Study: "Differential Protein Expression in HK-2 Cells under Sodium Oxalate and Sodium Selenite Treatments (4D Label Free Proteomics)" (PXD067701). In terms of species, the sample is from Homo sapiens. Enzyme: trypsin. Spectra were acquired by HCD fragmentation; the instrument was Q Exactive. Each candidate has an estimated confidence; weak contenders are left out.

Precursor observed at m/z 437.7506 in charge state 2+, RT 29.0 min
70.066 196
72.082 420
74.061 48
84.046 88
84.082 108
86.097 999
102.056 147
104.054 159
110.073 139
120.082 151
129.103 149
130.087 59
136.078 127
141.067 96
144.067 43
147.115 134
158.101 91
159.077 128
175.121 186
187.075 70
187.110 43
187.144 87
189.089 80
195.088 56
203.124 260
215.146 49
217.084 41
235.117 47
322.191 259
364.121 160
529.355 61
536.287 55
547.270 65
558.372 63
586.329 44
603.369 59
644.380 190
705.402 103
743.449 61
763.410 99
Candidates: {"MVDQLLR": "moderate"}
Labelled peaks: 86.097 -> imm. L/I | 72.082 -> imm. V | 203.124 -> a2 | 644.380 -> y5 | 175.121 -> y1 | 104.054 -> imm. M | 84.046 -> imm. Q-NH3 | 529.355 -> y4 | 743.449 -> y6